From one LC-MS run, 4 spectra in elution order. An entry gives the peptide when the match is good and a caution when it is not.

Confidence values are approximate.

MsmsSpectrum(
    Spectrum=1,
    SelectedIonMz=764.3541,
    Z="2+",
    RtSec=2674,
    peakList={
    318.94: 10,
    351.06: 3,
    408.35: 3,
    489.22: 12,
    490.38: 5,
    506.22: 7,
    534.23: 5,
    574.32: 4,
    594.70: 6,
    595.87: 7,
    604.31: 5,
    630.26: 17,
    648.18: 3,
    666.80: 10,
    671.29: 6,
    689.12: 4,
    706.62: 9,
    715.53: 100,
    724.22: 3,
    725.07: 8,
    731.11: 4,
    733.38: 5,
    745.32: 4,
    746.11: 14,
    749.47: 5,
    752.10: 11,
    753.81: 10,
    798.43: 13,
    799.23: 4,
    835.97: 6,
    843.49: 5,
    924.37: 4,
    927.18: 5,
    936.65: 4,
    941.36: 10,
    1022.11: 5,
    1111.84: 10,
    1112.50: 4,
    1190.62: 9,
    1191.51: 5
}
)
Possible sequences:
* LGS[Phospho]PAGS[Phospho]PVLGISGR, probability 0.85
Calculated mass: 1526.6895 Da | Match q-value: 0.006 | Protein match: Diacylglycerol kinase theta (Dgkq, Q6P5E8) | Location: 20-34 | Organism: Mus musculus | Neutral mass: 1526.694 Da
Ions assigned: 318.94 -> y3 | 489.22 -> y5 | 798.43 -> y8 | 1190.62 -> y12 | 595.87 -> y12++ | 506.22 -> b5 | 924.37 -> y10-H3PO4 | 630.26 -> y13-H3PO4++ | 408.35 -> b5-H3PO4 | 941.36 -> b10-H3PO4 | 715.53 -> p-H3PO4++ | 490.38 -> y5 isotope

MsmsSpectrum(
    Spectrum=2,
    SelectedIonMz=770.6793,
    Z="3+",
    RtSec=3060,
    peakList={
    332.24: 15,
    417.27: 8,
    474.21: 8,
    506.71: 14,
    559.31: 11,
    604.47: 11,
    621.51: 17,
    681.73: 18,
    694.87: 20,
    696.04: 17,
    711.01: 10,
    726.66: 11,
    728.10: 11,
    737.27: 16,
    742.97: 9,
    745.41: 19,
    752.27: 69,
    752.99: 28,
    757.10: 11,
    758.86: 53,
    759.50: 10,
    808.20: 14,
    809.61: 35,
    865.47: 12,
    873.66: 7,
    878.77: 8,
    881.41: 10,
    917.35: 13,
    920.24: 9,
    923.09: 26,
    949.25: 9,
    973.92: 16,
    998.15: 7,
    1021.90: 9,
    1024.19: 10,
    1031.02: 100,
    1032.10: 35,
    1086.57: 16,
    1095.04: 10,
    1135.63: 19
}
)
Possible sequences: not identified
Neutral mass: 2309.016 Da

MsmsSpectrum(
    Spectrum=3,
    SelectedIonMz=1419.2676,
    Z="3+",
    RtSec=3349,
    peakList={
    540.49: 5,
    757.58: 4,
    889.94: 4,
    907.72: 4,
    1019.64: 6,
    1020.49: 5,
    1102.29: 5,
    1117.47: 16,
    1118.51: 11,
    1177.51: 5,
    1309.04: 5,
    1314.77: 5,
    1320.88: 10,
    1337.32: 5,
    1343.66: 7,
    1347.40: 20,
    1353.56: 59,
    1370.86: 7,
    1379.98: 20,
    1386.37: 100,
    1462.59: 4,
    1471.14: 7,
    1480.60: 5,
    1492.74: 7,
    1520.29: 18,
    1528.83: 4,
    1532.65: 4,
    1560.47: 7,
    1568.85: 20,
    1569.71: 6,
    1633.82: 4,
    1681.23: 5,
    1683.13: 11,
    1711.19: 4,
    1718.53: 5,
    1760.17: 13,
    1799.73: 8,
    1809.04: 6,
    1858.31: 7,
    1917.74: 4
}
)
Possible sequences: none found
Neutral mass: 4254.781 Da

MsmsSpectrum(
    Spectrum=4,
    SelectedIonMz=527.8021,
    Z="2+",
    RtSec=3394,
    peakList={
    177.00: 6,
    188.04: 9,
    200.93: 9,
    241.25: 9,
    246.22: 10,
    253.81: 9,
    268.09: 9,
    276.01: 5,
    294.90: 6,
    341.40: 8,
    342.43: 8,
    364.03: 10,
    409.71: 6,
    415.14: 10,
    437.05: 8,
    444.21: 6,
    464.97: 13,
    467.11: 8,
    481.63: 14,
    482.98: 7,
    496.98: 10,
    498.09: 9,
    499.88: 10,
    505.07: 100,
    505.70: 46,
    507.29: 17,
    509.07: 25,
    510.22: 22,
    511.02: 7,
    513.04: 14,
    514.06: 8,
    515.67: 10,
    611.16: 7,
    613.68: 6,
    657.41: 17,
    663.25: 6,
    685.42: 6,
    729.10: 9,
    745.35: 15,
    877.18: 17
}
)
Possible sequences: no confident match
Neutral mass: 1053.590 Da

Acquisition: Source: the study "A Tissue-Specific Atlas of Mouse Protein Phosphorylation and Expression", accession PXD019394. Sample organism: Mus musculus. Recorded for this sample: run type: fraction series; material: testis; extract: phosphopeptides, SCX-IMAC enrichment; fraction: 1. The digestion used trypsin. The measurements used LTQ Orbitrap as the mass spectrometer and CID for fragmentation. Fragments were measured at unit resolution, so match them within 0.5 m/z.